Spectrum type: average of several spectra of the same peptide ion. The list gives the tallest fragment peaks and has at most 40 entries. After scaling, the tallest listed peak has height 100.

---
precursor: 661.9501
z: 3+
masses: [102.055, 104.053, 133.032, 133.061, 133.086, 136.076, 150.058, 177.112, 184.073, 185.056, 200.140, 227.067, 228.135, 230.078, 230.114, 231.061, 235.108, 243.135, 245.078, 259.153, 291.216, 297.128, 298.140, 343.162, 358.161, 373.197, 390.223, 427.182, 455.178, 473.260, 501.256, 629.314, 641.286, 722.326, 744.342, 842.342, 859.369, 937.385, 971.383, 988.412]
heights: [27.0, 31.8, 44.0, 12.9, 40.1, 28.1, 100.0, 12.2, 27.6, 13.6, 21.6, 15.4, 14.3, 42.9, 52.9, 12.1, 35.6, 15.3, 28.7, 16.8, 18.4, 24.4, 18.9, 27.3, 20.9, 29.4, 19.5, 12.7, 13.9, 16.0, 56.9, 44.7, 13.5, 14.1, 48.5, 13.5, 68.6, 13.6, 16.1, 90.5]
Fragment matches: 150.06 y1, 297.13 y2, 259.15 b1, 373.20 b2, 501.26 b3, 629.31 b4, 744.34 b5, 859.37 b6, 988.41 b7, 842.34 b6-NH3, 971.38 b7-NH3, 473.26 a3, 200.14 internal NL-CO, 227.07 internal DE-H2O, 228.14 internal NL, 230.08 internal DN, 231.06 internal DD, 243.14 internal EL, 245.08 internal DE, 343.16 internal LDN, 358.16 internal DEL, 102.06 E immonium, 104.05 M immonium
Best candidate: (+144.10)-NNQQDDELDNLEDFM [high]
Mods: an iTRAQ 4-plex tag on the N-terminus
Theoretical neutral mass: 1982.8286 Da
Share of listed intensity explained: 67%
Stretches of unproven order: L8-D13

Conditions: The sample was obtained from Plasmodium falciparum. The fragmentation method was HCD.